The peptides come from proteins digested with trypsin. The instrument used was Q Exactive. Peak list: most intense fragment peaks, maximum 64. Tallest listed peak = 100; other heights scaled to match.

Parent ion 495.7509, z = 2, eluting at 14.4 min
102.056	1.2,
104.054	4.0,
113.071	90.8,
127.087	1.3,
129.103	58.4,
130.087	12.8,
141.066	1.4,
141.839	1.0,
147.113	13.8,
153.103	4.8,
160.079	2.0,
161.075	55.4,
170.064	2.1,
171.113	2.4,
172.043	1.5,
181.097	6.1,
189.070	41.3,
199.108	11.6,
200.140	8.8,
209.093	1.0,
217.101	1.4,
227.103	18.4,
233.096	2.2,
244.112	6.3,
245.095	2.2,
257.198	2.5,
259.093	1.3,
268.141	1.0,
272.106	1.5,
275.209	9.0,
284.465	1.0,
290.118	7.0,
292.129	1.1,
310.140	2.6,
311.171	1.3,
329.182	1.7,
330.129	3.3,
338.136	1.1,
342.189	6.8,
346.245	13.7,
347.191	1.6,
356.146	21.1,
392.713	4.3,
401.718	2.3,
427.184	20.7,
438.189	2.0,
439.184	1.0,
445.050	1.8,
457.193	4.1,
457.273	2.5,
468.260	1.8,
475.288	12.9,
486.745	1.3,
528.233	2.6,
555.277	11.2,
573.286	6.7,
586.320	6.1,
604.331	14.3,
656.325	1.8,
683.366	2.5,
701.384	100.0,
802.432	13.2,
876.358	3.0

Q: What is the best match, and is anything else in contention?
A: GMTPEEAKK 99%

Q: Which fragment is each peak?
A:
  147.11 y1
  275.21 y2
  346.25 y3
  475.29 y4
  604.33 y5
  701.38 y6
  802.43 y7
  401.72 y7++
  189.07 b2
  290.12 b3
  129.10 y1-H2O
  130.09 y1-NH3
  257.20 y2-H2O
  457.27 y4-H2O
  586.32 y5-H2O
  342.19 y6-H2O++
  392.71 y7-H2O++
  272.11 b3-H2O
  161.08 a2
  486.75 precursor-H2O++
  171.11 int. TP-CO
  181.10 int. TP-H2O
  199.11 int. TP
  200.14 int. AK
  209.09 int. PE-H2O
  227.10 int. PE
  233.10 int. MT
  259.09 int. EE
  311.17 int. EAK-H2O
  329.18 int. EAK
  330.13 int. EEA
  338.14 int. PEE-H2O
  356.15 int. PEE
  427.18 int. PEEA
  457.19 int. TPEE
  555.28 int. PEEAK
  102.06 immonium E
  104.05 immonium M

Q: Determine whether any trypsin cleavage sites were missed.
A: The number of missed sites is 1: after K8.

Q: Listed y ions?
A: y1, y2, y3, y4, y5, y6 and y7.